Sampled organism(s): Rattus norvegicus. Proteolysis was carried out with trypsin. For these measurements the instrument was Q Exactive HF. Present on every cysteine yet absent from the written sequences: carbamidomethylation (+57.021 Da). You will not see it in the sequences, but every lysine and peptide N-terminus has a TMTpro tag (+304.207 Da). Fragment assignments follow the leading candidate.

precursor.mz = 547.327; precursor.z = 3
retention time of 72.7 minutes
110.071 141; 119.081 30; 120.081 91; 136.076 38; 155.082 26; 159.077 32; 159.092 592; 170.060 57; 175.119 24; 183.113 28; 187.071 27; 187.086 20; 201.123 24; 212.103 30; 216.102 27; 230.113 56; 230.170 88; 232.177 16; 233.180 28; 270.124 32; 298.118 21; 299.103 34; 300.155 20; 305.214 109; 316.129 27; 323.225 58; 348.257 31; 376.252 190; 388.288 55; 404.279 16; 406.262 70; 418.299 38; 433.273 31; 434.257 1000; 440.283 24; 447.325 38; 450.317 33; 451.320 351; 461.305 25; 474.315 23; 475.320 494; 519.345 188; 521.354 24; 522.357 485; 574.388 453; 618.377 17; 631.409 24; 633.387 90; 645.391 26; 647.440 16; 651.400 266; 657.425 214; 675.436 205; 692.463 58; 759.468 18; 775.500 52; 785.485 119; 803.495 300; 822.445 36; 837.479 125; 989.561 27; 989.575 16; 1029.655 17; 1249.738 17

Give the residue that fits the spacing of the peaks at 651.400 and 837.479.
The gap comes to 186.079. The residue that fits is tryptophan (W), residue mass 186.079.

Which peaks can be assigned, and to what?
{"immonium W": 159.09, "internal-VT-H2O": 183.11, "internal-VT": 201.12, "internal-TQ-H2O": 212.10, "internal-TQ": 230.11, "internal-WE-H2O": 298.12, "intact tag": 305.21, "internal-WE": 316.13, "a1+": 348.26, "b1+": 376.25, "a2+": 447.33, "y1+": 451.32, "b2+": 475.32, "y2+": 522.36, "b3+": 574.39, "y3-H2O+": 633.39, "a4+": 647.44, "y3+": 651.40, "b4-H2O+": 657.43, "b4+": 675.44, "a5+": 775.50, "b5-H2O+": 785.49, "b5+": 803.50, "y4+": 837.48, "b6+": 989.58}

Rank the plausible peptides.
AVVTQWEAK
Chance of being right: 0.99

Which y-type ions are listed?
y1, y2, y3 and y4.

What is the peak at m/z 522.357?
Ion y2+ is the peak at m/z 522.357: the last 2 residues (AK), charge 1+.